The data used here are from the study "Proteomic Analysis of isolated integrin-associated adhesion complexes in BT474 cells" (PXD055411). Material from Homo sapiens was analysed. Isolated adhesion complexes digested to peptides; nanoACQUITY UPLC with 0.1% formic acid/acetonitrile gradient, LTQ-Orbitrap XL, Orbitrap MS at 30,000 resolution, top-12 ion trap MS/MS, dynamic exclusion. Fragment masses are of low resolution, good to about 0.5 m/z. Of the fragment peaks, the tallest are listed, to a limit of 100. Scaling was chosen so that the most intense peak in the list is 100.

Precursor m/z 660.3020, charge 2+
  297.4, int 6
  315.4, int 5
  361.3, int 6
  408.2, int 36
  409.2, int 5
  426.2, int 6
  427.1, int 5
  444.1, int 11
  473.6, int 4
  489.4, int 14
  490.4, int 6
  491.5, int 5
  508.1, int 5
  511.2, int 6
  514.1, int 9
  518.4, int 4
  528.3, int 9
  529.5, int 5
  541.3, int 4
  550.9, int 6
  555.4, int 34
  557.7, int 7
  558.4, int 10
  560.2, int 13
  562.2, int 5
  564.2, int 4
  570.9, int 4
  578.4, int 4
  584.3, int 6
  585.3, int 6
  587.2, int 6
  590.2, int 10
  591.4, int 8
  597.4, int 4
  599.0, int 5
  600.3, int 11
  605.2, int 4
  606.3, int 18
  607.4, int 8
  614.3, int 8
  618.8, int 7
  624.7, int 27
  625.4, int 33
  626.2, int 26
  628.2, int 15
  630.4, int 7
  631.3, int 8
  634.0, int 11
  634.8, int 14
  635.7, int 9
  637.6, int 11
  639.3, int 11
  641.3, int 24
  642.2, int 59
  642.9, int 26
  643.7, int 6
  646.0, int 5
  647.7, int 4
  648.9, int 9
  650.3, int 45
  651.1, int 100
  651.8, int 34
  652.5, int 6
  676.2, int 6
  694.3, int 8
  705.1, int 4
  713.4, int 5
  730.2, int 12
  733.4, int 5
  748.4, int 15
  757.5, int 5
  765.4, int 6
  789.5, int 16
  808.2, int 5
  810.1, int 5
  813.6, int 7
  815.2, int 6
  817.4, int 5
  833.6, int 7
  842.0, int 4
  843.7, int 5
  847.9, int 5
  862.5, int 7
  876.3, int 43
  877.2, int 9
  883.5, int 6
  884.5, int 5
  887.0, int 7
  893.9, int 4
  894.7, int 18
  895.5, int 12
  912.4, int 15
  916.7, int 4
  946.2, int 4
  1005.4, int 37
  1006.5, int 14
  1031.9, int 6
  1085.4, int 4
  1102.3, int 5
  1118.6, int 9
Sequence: NSLESYAFNMK[Oxidation]
Match probability: 99%
Could also be: n/a
Modified residues: oxidation on K11 | Molecular formula: C57H86N14O20S | Mass error: +2.3 ppm | Matched intensity: 33% | Source protein: Heat shock cognate 71 kDa protein (HSPA8, P11142) | Precursor neutral mass: 1318.589 Da | Order not shown by the fragments: N1-S2, N9-K11
Fragment assignments: {"408.2": "y3", "555.4": "y4", "626.2": "y5", "789.5": "y6", "876.3": "y7", "1005.4": "y8", "1118.6": "y9", "444.1": "b4", "694.3": "b6", "765.4": "b7", "912.4": "b8", "426.2": "b4-H2O", "514.1": "b5-NH3", "676.2": "b6-H2O", "651.1": "p-H2O++", "409.2": "y3 13C", "877.2": "y7 13C", "1006.5": "y8 13C"}